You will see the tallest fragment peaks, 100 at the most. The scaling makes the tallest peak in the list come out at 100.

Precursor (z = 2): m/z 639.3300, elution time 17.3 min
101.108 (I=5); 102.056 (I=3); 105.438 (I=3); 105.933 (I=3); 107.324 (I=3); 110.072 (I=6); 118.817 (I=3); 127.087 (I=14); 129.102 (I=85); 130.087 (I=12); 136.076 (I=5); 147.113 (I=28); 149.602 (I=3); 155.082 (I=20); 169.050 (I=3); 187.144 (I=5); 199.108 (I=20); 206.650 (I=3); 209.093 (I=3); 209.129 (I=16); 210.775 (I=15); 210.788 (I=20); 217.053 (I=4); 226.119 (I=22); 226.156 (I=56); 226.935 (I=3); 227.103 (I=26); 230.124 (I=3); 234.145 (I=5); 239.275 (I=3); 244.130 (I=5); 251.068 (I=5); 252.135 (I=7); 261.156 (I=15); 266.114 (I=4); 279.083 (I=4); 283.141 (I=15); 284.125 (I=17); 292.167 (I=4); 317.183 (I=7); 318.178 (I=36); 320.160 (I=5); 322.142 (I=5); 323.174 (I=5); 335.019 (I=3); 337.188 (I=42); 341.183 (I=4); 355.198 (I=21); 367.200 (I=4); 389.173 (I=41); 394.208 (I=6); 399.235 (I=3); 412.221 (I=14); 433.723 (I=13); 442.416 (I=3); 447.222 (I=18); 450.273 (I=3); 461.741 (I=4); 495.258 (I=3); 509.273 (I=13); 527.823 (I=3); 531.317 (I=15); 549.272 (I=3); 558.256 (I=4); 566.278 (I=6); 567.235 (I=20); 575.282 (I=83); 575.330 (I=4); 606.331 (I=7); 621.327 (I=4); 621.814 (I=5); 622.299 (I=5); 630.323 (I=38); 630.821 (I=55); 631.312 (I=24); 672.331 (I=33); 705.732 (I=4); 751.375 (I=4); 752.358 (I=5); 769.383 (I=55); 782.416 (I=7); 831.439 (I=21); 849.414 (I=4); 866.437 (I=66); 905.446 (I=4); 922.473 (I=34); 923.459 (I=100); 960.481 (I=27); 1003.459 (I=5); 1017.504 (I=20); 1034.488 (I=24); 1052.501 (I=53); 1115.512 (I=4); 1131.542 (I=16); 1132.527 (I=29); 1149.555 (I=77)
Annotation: 147.113 [y1+ +K] | 261.156 [y2+ +N] | 318.178 [y3+ +G] | 447.222 [y4+ +E] | 575.282 [y5+ +Q] | 672.331 [y6+ +P] | 769.383 [y7+ +P] | 866.437 [y8+ +P] | 433.723 [y8++] | 923.459 [y9+ +G] | 1052.501 [y10+ +E] | 1149.555 [y11+ +P] | 226.156 [b2+ +KP] | 355.198 [b3+ +E] | 412.221 [b4+ +G] | 509.273 [b5+ +P] | 606.331 [b6+ +P] | 831.439 [b8+ +PQ] | 960.481 [b9+ +E] | 1017.504 [b10+ +G] | 1131.542 [b11+ +N] | 566.278 [b11++] | 129.102 [y1-H2O+] | 130.087 [y1-NH3+] | 244.130 [y2-NH3+] | 558.256 [y5-NH3+] | 751.375 [y7-H2O+] | 752.358 [y7-NH3+] | 849.414 [y8-NH3+] | 905.446 [y9-H2O+] | 1034.488 [y10-H2O+] | 1132.527 [y11-NH3+] | 209.129 [b2-NH3+] | 337.188 [b3-H2O+] | 394.208 [b4-H2O+] | 101.108 [a1+] | 630.323 [prec-H2O++] | 630.821 [prec-NH3++] | 127.087 [internal GP-CO] | 155.082 [internal GP] | 199.108 [internal PE-CO] | 209.093 [internal PE-H2O] | 226.119 [internal PQ] | 227.103 [internal PE] | 252.135 [internal GPP] | 266.114 [internal PEG-H2O] | 284.125 [internal PEG] | 292.167 [internal PPP] | 323.174 [internal PPQ] | 549.272 [internal PPPQE] | 102.056 [immonium E]
Proposed peptide: KPEGPPPQEGNK
Probability: 0.99
Lower-ranked matches: none
Modified residues: none; Calculated mass: 1276.6412 Da; Share of listed intensity explained: 79%; Bond coverage: 11 of 11; Species: Homo sapiens; Neutral mass: 1276.645 Da

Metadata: The sample derives from Homo sapiens. Recorded for this sample: material: stimulated saliva; extract: LysC and trypsin digest; method: nano-LC C18 reversed phase, Q Exactive HF, top12 DDA HCD. Which fragmentation method? HCD.